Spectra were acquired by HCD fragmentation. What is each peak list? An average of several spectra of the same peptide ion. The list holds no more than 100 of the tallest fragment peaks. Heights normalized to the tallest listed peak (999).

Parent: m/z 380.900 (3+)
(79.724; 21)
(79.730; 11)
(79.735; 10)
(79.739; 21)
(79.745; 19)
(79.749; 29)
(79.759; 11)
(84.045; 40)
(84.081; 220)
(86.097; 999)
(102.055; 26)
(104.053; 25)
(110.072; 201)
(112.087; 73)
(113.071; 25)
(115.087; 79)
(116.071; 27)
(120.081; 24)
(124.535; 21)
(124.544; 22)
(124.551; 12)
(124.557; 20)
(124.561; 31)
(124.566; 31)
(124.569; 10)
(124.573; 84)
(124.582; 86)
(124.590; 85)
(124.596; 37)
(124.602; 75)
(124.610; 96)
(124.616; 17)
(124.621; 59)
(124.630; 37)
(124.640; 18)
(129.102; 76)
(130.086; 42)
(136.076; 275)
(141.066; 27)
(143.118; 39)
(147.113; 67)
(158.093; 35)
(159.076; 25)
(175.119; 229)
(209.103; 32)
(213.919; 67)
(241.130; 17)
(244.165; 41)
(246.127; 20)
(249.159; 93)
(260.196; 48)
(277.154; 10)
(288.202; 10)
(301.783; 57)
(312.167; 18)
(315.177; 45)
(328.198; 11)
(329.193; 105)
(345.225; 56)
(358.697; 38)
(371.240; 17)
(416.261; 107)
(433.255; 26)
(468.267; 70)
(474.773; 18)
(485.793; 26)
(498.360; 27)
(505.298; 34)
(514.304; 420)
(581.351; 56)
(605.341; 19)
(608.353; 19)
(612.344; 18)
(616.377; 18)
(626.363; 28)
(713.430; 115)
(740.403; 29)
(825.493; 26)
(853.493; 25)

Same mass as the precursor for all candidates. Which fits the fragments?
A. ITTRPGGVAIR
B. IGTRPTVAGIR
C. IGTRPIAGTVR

Best fit: B
Ion types: b and y; matched: 6 for A, 10 for B and 5 for C.

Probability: 99%
Interpreted peaks: immonium L/I (86.097) | y10++ (514.304) | y1+ (175.119) | y7+ (713.430) | y4+ (416.261) | immonium R-NH3 (112.087) | y3+ (345.225) | internal GTR (315.177) | a3+ (244.165) | a2+ (143.118) | y1-NH3+ (158.093) | y10-H2O++ (505.298) | b6+ (626.363) | internal GT-H2O (141.066) | a9+ (825.493) | y9++ (485.793) | internal GT (159.076) | b9+ (853.493) | b6-H2O+ (608.353) | y6+ (616.377) | y3-NH3+ (328.198) | y2+ (288.202)